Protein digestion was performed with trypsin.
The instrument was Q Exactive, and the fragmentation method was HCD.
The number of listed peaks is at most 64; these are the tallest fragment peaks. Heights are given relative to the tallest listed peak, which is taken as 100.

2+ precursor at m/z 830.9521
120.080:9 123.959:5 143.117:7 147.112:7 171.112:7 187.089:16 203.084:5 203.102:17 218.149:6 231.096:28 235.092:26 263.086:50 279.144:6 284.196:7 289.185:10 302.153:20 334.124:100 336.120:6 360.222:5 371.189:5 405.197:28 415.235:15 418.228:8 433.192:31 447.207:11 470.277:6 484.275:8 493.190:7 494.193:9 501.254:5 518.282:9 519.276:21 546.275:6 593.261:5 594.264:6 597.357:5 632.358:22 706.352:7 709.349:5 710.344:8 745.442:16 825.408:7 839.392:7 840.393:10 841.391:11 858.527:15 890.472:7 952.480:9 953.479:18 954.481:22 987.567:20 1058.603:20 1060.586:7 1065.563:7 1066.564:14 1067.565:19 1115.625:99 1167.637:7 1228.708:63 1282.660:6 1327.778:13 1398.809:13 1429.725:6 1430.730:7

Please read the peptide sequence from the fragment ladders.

The precursor at m/z 830.9521, charge 2+, has a neutral mass of 1659.890 Da.

y series from the C-terminal end, starting value H2O + H+ (19.018):
y1 147.112: +128.094 = K
y2 218.149: +71.037 = A
y3 289.185: +71.036 = A
y4 418.228: +129.043 = E
y5 519.276: +101.048 = T
y6 632.358: +113.082 = L/I
y7 745.442: +113.084 = L/I
y8 858.527: +113.085 = L/I
y9 987.567: +129.040 = E
y10 1058.603: +71.036 = A
y11 1115.625: +57.022 = G
y12 1228.708: +113.083 = L/I
y13 1327.778: +99.070 = V
y14 1398.809: +71.031 = A
Delta mass, final y ion to intact peptide (MH+): 262.09 = a gap consistent with D + F, or M + M

In the b series, reading runs from the N-terminus and begins at a proton (1.007):
b2 263.086: +262.079 = a gap consistent with D + F, or D + M(+15.99), or M + M
b3 334.124: +71.038 = A
b4 433.192: +99.068 = V
b5 546.275: +113.083 = L/I

Reading, N- to C-terminus: <262.079>AVLGAELLLTEAAK (unresolved stretches are given as masses). L stands for leucine or isoleucine, which have the same mass.

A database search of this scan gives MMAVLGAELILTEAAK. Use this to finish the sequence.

262.079 = MM (calculated 262.081)
Peptide mass: 1659.894 Da (calculated).

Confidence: 0.99
Peak annotations: 334.124 [b3] | 1115.625 [y11] | 1228.708 [y12] | 263.086 [b2] | 433.192 [b4] | 405.197 [a4] | 231.096 [TE internal] | 235.092 [a2] | 632.358 [y6] | 519.276 [y5] | 1058.603 [y10] | 987.567 [y9] | 302.153 [MAV internal] | 203.102 [TE-CO internal] | 745.442 [y7] | 415.235 [MAVL internal] | 858.527 [y8] | 1398.809 [y14] | 1327.778 [y13] | 289.185 [y3] | 518.282 [a5] | 418.228 [y4] | 143.117 [AV-CO internal] | 171.112 [AV internal] | 147.112 [y1] | 284.196 [AVL internal] | 218.149 [y2] | 546.275 [b5] | 371.189 [LGAE internal] | 203.084 [MA internal]